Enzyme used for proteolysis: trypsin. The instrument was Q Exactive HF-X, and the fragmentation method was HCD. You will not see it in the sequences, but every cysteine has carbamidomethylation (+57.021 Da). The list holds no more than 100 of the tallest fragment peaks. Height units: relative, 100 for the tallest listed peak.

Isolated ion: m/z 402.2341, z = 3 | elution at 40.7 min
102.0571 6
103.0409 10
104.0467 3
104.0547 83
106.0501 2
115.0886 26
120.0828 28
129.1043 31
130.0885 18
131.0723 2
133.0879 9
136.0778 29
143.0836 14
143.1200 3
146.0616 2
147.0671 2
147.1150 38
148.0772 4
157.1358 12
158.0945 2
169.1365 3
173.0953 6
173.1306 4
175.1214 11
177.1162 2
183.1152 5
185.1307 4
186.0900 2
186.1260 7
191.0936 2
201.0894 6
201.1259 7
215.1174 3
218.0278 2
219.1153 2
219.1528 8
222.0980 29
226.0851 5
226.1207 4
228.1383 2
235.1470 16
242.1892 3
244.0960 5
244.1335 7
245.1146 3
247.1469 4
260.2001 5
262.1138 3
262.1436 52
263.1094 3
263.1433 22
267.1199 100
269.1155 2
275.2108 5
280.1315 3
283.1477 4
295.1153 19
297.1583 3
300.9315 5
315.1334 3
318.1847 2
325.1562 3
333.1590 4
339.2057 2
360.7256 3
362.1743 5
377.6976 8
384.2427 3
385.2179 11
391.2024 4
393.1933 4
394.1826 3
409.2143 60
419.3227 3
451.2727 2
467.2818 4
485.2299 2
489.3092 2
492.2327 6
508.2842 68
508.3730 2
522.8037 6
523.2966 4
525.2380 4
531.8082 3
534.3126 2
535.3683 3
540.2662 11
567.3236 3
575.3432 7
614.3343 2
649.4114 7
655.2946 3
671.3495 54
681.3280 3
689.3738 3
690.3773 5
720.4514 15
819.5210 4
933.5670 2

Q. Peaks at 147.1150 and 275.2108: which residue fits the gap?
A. Gap: 128.0958 | Match: lysine (K) | Residue mass: 128.0950

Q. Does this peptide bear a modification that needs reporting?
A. The answer is no.

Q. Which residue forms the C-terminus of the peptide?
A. Lysine, K.

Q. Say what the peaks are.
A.
102.0571	Imm-E
115.0886	a2
120.0828	Imm-F
129.1043	y1-H2O
130.0885	y1-NH3
143.0836	b2
147.1150	y1
244.1335	a3
275.2108	y2
360.7256	y6++
467.2818	y8++
522.8037	y9-H2O++
523.2966	y9-NH3++
531.8082	y9++
535.3683	y4
567.3236	y10++
649.4114	y5
720.4514	y6
819.5210	y7
933.5670	y8

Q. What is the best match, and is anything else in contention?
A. AAENVANFLKK
Probability correct: 99%

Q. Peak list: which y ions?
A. y1, y2, y4, y5, y6, y7, y8, y9 and y10.